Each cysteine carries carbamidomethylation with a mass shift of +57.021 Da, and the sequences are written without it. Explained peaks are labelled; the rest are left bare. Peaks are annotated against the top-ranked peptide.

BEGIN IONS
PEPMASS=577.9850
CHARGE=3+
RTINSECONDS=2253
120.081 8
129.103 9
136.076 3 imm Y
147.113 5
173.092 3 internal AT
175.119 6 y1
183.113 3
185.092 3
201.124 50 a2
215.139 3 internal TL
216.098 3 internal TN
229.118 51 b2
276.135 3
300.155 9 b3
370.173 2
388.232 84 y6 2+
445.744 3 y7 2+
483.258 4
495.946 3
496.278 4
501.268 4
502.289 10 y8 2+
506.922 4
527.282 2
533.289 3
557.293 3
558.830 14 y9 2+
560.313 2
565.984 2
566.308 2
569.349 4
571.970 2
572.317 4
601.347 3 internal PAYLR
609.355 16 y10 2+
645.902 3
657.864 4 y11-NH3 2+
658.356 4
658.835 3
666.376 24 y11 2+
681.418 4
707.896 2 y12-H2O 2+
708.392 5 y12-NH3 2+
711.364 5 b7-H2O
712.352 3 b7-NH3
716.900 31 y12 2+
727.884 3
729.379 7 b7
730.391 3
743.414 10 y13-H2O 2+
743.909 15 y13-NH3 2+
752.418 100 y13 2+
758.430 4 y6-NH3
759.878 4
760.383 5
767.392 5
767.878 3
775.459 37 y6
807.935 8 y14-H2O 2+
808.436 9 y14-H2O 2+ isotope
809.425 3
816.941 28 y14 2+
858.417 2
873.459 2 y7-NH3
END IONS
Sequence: VEATNTLIDPAYLRR
Confidence: high, 99%
Other possibilities: n/a
PTMs: none | Theoretical neutral mass: 1730.9315 Da | Precursor error: +0.9 ppm

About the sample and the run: Experimental condition: run type: standard. Fragmentation type: HCD. Sample: chemically synthesised peptides.